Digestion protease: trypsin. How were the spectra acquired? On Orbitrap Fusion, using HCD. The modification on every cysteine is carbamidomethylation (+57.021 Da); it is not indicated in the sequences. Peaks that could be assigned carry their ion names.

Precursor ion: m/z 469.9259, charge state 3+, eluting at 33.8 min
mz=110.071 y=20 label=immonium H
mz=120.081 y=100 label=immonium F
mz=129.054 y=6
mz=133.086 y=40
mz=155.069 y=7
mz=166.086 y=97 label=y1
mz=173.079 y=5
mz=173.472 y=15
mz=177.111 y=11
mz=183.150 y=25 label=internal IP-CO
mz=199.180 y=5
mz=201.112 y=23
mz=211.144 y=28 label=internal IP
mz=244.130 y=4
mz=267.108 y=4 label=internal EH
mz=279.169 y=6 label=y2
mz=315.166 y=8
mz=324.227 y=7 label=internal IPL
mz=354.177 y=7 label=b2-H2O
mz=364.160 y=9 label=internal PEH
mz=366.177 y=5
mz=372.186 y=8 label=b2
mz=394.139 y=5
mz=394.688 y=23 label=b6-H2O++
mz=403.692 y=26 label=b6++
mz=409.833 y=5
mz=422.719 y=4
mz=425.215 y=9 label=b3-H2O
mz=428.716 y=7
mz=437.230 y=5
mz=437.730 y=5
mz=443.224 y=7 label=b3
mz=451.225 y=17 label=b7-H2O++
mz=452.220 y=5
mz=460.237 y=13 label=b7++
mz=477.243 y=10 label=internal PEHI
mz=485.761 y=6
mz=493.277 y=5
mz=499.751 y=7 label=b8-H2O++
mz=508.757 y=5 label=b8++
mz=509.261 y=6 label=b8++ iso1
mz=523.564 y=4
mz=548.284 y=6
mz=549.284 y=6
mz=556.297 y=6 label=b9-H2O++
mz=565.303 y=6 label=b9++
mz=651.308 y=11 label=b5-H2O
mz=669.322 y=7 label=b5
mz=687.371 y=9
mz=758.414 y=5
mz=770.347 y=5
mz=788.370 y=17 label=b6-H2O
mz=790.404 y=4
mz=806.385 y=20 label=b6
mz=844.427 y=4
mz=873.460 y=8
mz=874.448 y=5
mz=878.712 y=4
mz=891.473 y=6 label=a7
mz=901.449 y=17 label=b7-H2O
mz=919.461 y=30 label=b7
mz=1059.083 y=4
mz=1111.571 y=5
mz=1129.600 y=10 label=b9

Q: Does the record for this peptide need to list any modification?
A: Yes. Present: a diglycine remnant of ubiquitin on K2.

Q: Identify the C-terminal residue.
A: F, phenylalanine.

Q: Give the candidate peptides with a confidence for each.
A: EK[GG]APEHIPLLF
Confidence: 99%

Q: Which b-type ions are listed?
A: b2, b3, b5, b6, b7, b8 and b9.